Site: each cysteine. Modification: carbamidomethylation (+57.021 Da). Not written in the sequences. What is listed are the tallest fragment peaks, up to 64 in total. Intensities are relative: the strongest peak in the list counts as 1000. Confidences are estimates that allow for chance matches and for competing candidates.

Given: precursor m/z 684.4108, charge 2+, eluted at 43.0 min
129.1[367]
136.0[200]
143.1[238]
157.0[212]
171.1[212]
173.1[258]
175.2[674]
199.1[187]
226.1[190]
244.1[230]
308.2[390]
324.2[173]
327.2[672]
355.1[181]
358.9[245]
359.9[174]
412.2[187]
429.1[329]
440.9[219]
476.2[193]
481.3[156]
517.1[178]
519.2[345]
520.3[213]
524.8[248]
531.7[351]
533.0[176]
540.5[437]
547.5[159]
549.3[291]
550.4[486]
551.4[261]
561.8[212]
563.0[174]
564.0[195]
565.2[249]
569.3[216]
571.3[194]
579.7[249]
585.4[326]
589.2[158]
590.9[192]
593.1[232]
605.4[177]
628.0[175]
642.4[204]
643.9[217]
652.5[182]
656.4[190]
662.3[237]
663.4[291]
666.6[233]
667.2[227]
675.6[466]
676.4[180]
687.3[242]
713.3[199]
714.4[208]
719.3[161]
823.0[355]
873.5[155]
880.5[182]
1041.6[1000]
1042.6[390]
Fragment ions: y1 at 175.2; y7 at 687.3; y11 at 1041.6; y13^2 at 628.0; b2 at 171.1; b3 at 327.2; b5 at 481.3; b10 at 880.5; y1-H2O at 157.0; b6-H2O at 550.4; b7-H2O at 663.4; a2 at 143.1; precursor-H2O^2 at 675.6; y11+i at 1042.6
Sequences that fit:
1) LGRPGSIAGAVTIR	98%
PTMs: none
Formula: C59H106N20O17
Precursor error: +1.9 ppm
Bonds covered: 7 of 13
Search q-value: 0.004

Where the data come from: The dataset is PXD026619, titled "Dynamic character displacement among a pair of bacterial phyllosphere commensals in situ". Species in the dataset: Rhizobium sp. Leaf68 and Sphingomonas sp. Leaf257. The digestion used trypsin. Instrument: Orbitrap Fusion; fragmentation: HCD. Low-resolution MS/MS; allow 0.5 m/z on fragment masses.